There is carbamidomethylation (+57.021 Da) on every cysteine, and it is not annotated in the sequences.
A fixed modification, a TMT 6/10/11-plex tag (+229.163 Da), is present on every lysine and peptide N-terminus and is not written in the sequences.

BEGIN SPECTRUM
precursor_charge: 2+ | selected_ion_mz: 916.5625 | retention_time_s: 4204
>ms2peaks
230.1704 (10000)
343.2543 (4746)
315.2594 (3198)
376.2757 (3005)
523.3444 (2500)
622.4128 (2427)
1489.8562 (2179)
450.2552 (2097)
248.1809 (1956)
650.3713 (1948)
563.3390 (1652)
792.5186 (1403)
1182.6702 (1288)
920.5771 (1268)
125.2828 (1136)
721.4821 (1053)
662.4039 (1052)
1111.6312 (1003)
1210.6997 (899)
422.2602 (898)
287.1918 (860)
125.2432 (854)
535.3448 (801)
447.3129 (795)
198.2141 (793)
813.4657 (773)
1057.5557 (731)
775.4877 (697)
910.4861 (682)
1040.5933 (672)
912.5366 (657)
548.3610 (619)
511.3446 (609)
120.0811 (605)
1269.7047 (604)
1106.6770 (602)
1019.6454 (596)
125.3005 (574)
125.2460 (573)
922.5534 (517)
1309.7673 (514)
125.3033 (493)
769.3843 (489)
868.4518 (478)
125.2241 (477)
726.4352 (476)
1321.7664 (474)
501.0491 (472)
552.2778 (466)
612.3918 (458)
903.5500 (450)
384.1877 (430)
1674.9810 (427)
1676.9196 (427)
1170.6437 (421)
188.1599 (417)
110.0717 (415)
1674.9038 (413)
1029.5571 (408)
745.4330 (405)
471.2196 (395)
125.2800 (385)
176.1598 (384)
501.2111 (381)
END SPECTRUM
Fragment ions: 376.28 (y1); 523.34 (y2); 622.41 (y3); 721.48 (y4); 792.52 (y5); 920.58 (y6); 1019.65 (y7); 1106.68 (y8); 1321.77 (y10); 1489.86 (y12); 745.43 (y12++); 343.25 (b1); 511.34 (b3); 612.39 (b4); 726.44 (b5); 813.47 (b6); 912.54 (b7); 1040.59 (b8); 1111.63 (b9); 1210.70 (b10); 1309.77 (b11); 775.49 (y5-NH3); 903.55 (y6-NH3); 315.26 (a1); 384.19 (int PATN); 471.22 (int PATNS); 120.08 (imm. F); 230.17 (whole tag)
Best match: LPATNSVQAVVFK (confidence 90%)
PTMs: only the fixed ones | Elemental formula: C79[13C]8H144N18[15N]2O22 | Theoretical neutral mass: 1831.0973 Da | Error: +7.2 ppm | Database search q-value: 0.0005

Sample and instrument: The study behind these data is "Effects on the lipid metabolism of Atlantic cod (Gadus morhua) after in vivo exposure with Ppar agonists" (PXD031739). Sample organism: Gadus morhua. Recorded for this sample: material: liver. Proteolysis: trypsin. The measurements used Q Exactive as the mass spectrometer and HCD for fragmentation.